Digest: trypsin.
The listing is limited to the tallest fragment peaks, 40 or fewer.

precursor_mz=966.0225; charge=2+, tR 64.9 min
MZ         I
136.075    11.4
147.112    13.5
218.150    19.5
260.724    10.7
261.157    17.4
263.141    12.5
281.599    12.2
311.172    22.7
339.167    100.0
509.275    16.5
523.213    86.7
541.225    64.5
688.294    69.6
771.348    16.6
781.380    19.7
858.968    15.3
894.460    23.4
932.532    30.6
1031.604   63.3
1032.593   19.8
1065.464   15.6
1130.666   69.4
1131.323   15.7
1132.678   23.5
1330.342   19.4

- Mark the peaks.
  m/z 136.075: imm Y
m/z 147.112: y1
m/z 218.150: y2
m/z 311.172: a3
m/z 339.167: b3
m/z 509.275: y4
m/z 523.213: b5-H2O
m/z 541.225: b5
m/z 688.294: b6
m/z 932.532: y8
m/z 1031.604: y9
m/z 1130.666: y10

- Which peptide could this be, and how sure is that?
  [Gln->pyro-Glu]-QNLSDFIVVGRPIYQAK (very strong, 99%)